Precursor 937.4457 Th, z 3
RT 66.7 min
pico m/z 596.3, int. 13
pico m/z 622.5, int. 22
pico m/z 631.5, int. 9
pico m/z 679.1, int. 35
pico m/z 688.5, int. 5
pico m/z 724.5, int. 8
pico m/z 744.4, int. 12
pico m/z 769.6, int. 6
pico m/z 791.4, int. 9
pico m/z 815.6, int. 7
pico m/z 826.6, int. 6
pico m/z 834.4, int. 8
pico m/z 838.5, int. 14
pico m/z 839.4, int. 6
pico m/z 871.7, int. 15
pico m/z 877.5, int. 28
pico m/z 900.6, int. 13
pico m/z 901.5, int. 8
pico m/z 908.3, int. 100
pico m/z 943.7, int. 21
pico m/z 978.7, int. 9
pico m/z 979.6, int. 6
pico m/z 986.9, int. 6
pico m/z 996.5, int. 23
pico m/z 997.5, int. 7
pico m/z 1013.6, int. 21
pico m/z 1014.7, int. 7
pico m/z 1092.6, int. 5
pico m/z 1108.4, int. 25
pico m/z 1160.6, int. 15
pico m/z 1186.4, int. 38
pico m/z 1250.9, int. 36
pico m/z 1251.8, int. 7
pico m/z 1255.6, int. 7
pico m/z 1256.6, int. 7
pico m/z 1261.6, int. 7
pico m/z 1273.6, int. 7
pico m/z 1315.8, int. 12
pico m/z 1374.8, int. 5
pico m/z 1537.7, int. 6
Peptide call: (+304.21)-FM(+15.99)DSVIFTLYNYASNQREEY (0.99)
Formula: C120[13C]7H184N29[15N]O40S; Matched intensity: 66%; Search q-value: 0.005; From protein: IQ motif containing GTPase activating protein 1 (Iqgap1, A0A8I6AJK7); Residues: 1120-1139; Precursor neutral mass: 2809.315 Da; Order not shown by the fragments: F1-V5, N11-Y12, E19-Y20
Fragment assignments: 596.3 is y4, 631.5 is b8++, 724.5 is y5, 769.6 is b10++, 838.5 is y6, 839.4 is y6 isotope, 900.6 is b5, 901.5 is b5 isotope, 908.3 is b12++, 943.7 is b13++, 996.5 is y8, 997.5 is y8 isotope, 1013.6 is b6, 1014.7 is b6 isotope, 1108.4 is b16++, 1160.6 is b7, 1186.4 is b17++, 1250.9 is b18++, 1255.6 is y10-H2O, 1261.6 is b8, 1273.6 is y10, 1374.8 is b9

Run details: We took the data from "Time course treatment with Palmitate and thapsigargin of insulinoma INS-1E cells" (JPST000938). Sample organism: Rattus rattus. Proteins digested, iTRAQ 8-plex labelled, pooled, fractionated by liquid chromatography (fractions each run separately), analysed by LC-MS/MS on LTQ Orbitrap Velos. Sample conditions: material: INS-1E insulinoma cells; strain: INS-1E. Digestion was done with trypsin. MS/MS on LTQ Orbitrap Velos, fragmentation by CID. The fragment scans are low resolution (about ±0.5 m/z).